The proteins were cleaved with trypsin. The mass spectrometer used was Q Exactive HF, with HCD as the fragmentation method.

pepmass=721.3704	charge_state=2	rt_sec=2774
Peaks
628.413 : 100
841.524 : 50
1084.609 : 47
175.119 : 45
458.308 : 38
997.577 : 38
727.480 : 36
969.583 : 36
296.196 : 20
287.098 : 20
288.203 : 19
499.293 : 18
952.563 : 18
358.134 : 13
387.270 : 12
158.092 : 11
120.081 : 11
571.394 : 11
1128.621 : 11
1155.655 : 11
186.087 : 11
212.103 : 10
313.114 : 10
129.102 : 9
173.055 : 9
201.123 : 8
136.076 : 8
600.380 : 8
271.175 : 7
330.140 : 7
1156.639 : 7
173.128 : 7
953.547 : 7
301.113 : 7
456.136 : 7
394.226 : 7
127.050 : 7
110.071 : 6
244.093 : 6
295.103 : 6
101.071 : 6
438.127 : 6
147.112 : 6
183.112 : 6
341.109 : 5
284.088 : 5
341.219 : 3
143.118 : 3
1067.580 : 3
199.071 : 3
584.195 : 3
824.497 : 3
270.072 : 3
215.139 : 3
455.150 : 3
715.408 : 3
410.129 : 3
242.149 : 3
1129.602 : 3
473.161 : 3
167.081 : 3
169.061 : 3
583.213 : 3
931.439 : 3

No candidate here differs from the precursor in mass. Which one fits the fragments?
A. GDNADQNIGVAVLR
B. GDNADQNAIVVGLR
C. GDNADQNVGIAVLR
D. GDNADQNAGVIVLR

Best fit: C
Matched ions (b and y): 13 for A, 11 for B, 15 for C and 12 for D.

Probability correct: 99%
Interpreted peaks:
imm. Q	101.071
y1-NH3	158.092
b2	173.055
y1	175.119
int(NA)	186.087
int(GIA)	242.149
int(DQ)	244.093
b3-NH3	270.072
y2-NH3	271.175
b3	287.098
y2	288.203
int(DNA)	301.113
a4	330.140
b4-NH3	341.109
int(VGIA)	341.219
b4	358.134
y3	387.270
b5-H2O	455.150
b5-NH3	456.136
y4	458.308
b5	473.161
y5	571.394
b6-H2O	583.213
b6-NH3	584.195
y6	628.413
y7	727.480
y8-NH3	824.497
y8	841.524
y9-NH3	952.563
y9	969.583
y10-NH3	1067.580
y10	1084.609
y11	1155.655